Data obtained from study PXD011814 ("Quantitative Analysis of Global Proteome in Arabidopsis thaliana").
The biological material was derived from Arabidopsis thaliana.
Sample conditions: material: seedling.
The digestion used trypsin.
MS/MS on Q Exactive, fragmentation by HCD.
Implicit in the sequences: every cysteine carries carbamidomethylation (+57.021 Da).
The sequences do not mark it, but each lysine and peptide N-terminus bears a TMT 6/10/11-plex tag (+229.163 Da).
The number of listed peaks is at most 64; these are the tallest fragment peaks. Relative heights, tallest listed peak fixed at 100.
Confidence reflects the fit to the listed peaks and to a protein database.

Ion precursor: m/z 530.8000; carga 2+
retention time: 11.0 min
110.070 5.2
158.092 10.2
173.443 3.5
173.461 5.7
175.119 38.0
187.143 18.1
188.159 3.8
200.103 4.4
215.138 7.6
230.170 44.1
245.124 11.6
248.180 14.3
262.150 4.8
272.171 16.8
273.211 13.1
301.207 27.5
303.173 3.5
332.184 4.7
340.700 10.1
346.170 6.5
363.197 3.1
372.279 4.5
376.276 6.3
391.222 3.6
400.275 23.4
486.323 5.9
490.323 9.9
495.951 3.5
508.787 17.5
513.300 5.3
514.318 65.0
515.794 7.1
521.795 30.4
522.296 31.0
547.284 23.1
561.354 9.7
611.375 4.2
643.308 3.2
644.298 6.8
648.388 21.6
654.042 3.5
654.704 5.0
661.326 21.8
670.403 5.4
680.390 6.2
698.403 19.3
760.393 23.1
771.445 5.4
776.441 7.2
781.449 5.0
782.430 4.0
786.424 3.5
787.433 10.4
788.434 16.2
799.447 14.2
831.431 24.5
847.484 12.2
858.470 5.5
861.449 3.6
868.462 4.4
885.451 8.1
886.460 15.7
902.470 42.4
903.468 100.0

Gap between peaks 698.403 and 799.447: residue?
Observed difference: 101.044. Matching residue: threonine (T). Residue mass: 101.048.

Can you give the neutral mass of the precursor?
That works out to 1059.585 Da: (m/z − 1.00728) × 2.

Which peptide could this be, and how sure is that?
1. AVNPSTSR, probability 99%

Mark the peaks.
y1+: 175.119
y2+: 262.150
y3+: 363.197
y5+: 547.284
y6+: 661.326
y7+: 760.393
b1+: 301.207
b2+: 400.275
b3+: 514.318
b4+: 611.375
b5+: 698.403
b6+: 799.447
y1-NH3+: 158.092
y2-NH3+: 245.124
y3-NH3+: 346.170
y6-H2O+: 643.308
y6-NH3+: 644.298
b5-H2O+: 680.390
b6-H2O+: 781.449
b6-NH3+: 782.430
b7-H2O+: 868.462
a1+: 273.211
a2+: 372.279
a3+: 486.323
parent-H2O++: 521.795
intact tag: 230.170
parent-H2O++ 13C: 522.296